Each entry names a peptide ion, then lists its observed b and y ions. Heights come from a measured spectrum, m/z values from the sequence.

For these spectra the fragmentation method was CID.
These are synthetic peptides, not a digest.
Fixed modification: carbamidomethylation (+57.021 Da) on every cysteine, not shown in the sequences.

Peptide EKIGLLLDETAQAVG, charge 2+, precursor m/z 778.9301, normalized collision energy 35
246.1448 Th, 2 <y3>
258.1448 Th, 6 <b2>
371.2289 Th, 8 <b3>
374.2034 Th, 6 <y4>
428.2504 Th, 6 <b4>
445.2405 Th, 3 <y5>
541.3344 Th, 16 <b5>
546.2882 Th, 5 <y6>
556.8135 Th, 2 <b10++>
592.3321 Th, 3 <b11++>
654.4185 Th, 25 <b6>
656.3614 Th, 20 <b12++>
675.3308 Th, 12 <y7>
691.8799 Th, 95 <b13++>
714.4089 Th, 2 <y14++>
741.4141 Th, 100 <b14++>
767.5026 Th, 17 <b7>
882.5295 Th, 23 <b8>
903.4418 Th, 14 <y9>
1011.5721 Th, 17 <b9>
1016.5259 Th, 14 <y10>
1112.6198 Th, 20 <b10>
1129.6100 Th, 3 <y11>
1183.6569 Th, 22 <b11>
1186.6313 Th, 8 <y12>
1299.7155 Th, 9 <y13>
1311.7155 Th, 25 <b12>
1382.7526 Th, 11 <b13>

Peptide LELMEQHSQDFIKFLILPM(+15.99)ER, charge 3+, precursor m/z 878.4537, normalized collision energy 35
356.2180 Th, 10 <b3>
484.7289 Th, 37 <b8++>
487.2585 Th, 5 <b4>
548.2497 Th, 74 <y4>
581.8363 Th, 24 <y9++>
606.2717 Th, 8 <b10++>
616.3011 Th, 13 <b5>
638.3783 Th, 3 <y10++>
661.3338 Th, 76 <y5>
679.8059 Th, 27 <b11++>
711.9125 Th, 27 <y11++>
736.3480 Th, 11 <b12++>
744.3597 Th, 10 <b6>
769.4260 Th, 8 <y12++>
774.4178 Th, 100 <y6>
800.3954 Th, 10 <b13++>
833.4553 Th, 5 <y13++>
881.4186 Th, 3 <b7>
887.5019 Th, 40 <y7>
930.4717 Th, 73 <b15++>
945.5007 Th, 48 <y15++>
968.4506 Th, 11 <b8>
987.0137 Th, 44 <b16++>
1009.5300 Th, 16 <y16++>
1034.5703 Th, 100 <y8>
1043.5557 Th, 47 <b17++>
1074.0514 Th, 37 <y17++>
1096.5092 Th, 11 <b9>
1139.5715 Th, 26 <y18++>
1162.6653 Th, 19 <y9>
1196.1136 Th, 23 <y19++>
1211.5361 Th, 45 <b10>
1230.1211 Th, 15 <b20++>
1260.6349 Th, 3 <y20++>
1275.7494 Th, 3 <y10>
1358.6045 Th, 26 <b11>
1471.6886 Th, 92 <b12>
1599.7836 Th, 5 <b13>

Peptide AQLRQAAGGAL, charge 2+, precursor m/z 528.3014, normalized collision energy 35
200.1030 Th, 4 <b2>
203.1390 Th, 5 <y2>
260.1605 Th, 3 <y3>
299.1770 Th, 2 <b5++>
313.1870 Th, 2 <b3>
317.1819 Th, 8 <y4>
370.2141 Th, 2 <b7++>
372.2116 Th, 1 <y8++>
388.2191 Th, 6 <y5>
398.7249 Th, 6 <b8++>
427.2356 Th, 21 <b9++>
428.7536 Th, 2 <y9++>
459.2562 Th, 5 <y6>
462.7541 Th, 100 <b10++>
469.2881 Th, 10 <b4>
492.7829 Th, 3 <y10++>
587.3148 Th, 4 <y7>
597.3467 Th, 7 <b5>
668.3839 Th, 17 <b6>
739.4210 Th, 24 <b7>
743.4158 Th, 7 <y8>
796.4424 Th, 10 <b8>
853.4639 Th, 11 <b9>
856.4999 Th, 8 <y9>
924.5010 Th, 7 <b10>

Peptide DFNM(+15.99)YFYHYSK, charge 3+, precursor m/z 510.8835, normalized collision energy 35
263.1026 Th, 9 <b2>
349.1689 Th, 2 <y5++>
397.2082 Th, 2 <y3>
422.7030 Th, 6 <y6++>
504.2347 Th, 13 <y7++>
534.2671 Th, 1 <y4>
577.7524 Th, 10 <y8++>
634.7739 Th, 100 <y9++>
692.7688 Th, 1 <b10++>
697.3304 Th, 1 <y5>
708.3081 Th, 1 <y10++>
834.3127 Th, 5 <b6>

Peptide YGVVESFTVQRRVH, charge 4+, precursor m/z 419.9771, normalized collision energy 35
156.0768 Th, 2 <y1>
221.0921 Th, 10 <b2>
265.4963 Th, 1 <y6+++>
299.1789 Th, 11 <y7+++>
320.1605 Th, 19 <b3>
348.2066 Th, 34 <y5++>
377.2123 Th, 39 <y9+++>
397.7408 Th, 16 <y6++>
411.2463 Th, 100 <y3>
448.2647 Th, 97 <y7++>
453.2494 Th, 21 <y11+++>
474.9211 Th, 4 <b12+++>
486.2722 Th, 17 <y12+++>
505.2793 Th, 18 <y13+++>
507.9439 Th, 7 <b13+++>
521.7989 Th, 39 <y8++>
548.2715 Th, 15 <b5>
565.3149 Th, 53 <y9++>
629.8362 Th, 19 <y10++>
635.3035 Th, 10 <b6>
679.3704 Th, 11 <y11++>
782.3719 Th, 1 <b7>

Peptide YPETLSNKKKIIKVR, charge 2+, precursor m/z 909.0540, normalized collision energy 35
261.1234 Th, 1 <b2>
390.1660 Th, 4 <b3>
402.2823 Th, 17 <y3>
491.2137 Th, 7 <b4>
515.3664 Th, 25 <y4>
531.2849 Th, 1 <b9++>
604.2977 Th, 6 <b5>
607.4088 Th, 4 <y10++>
628.4504 Th, 32 <y5>
663.9508 Th, 18 <y11++>
691.3297 Th, 2 <b6>
708.4165 Th, 5 <b12++>
714.4747 Th, 86 <y12++>
756.5454 Th, 60 <y6>
772.4639 Th, 7 <b13++>
778.9960 Th, 47 <y13++>
805.3727 Th, 7 <b7>
821.9982 Th, 11 <b14++>
827.5223 Th, 100 <y14++>
884.6404 Th, 74 <y7>
933.4677 Th, 13 <b8>
1012.7354 Th, 31 <y8>
1061.5626 Th, 25 <b9>
1126.7783 Th, 36 <y9>
1189.6576 Th, 16 <b10>
1213.8103 Th, 79 <y10>
1302.7416 Th, 12 <b11>
1326.8944 Th, 24 <y11>
1415.8257 Th, 20 <b12>
1427.9420 Th, 22 <y12>
1543.9207 Th, 4 <b13>
1556.9846 Th, 12 <y13>
1642.9890 Th, 15 <b14>
1654.0374 Th, 1 <y14>

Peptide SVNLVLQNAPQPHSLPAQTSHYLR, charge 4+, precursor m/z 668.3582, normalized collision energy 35
301.1506 Th, 4 <b3>
395.8840 Th, 3 <y10+++>
414.2347 Th, 5 <b4>
502.9319 Th, 3 <y13+++>
513.3031 Th, 6 <b5>
536.7803 Th, 1 <y9++>
577.9691 Th, 41 <y15+++>
601.6481 Th, 17 <y16+++>
626.3872 Th, 3 <b6>
639.6624 Th, 23 <y17+++>
682.3486 Th, 19 <y18+++>
720.0433 Th, 100 <y19+++>
753.8942 Th, 59 <y13++>
790.7607 Th, 12 <y21+++>
828.7751 Th, 16 <y22+++>
866.4499 Th, 10 <y15++>
868.4887 Th, 2 <b8>
901.9684 Th, 2 <y16++>
939.5258 Th, 5 <b9>
958.9899 Th, 4 <y17++>

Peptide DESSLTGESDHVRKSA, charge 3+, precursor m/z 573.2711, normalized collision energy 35
245.0768 Th, 18 <b2>
332.1089 Th, 4 <b3>
349.2088 Th, 2 <y6++>
450.2383 Th, 3 <y8++>
514.7596 Th, 9 <y9++>
532.2249 Th, 3 <b5>
543.2703 Th, 21 <y10++>
593.7942 Th, 45 <y11++>
633.2726 Th, 3 <b6>
650.3362 Th, 15 <y12++>
693.8522 Th, 46 <y13++>
697.4104 Th, 2 <y6>
737.3682 Th, 100 <y14++>

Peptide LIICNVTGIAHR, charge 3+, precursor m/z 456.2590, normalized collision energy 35
227.1754 Th, 7 <b2>
383.2150 Th, 2 <y3>
434.2434 Th, 1 <y8++>
514.2587 Th, 9 <y9++>
553.3205 Th, 7 <y5>
570.8008 Th, 100 <y10++>
627.3428 Th, 5 <y11++>
654.3682 Th, 1 <y6>

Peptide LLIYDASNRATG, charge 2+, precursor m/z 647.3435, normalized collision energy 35
227.1754 Th, 13 <b2>
248.1241 Th, 2 <y3>
340.2595 Th, 12 <b3>
404.2252 Th, 4 <y4>
477.7174 Th, 4 <y9++>
503.3228 Th, 11 <b4>
518.2681 Th, 11 <y5>
523.7851 Th, 29 <b9++>
534.2595 Th, 15 <y10++>
559.3036 Th, 41 <b10++>
590.8015 Th, 6 <y11++>
605.3002 Th, 20 <y6>
609.8275 Th, 100 <b11++>
618.3497 Th, 14 <b5>
676.3373 Th, 15 <y7>
689.3868 Th, 8 <b6>
776.4189 Th, 5 <b7>
791.3642 Th, 29 <y8>
890.4618 Th, 3 <b8>
954.4276 Th, 43 <y9>
1046.5629 Th, 15 <b9>
1067.5116 Th, 24 <y10>
1117.6000 Th, 33 <b10>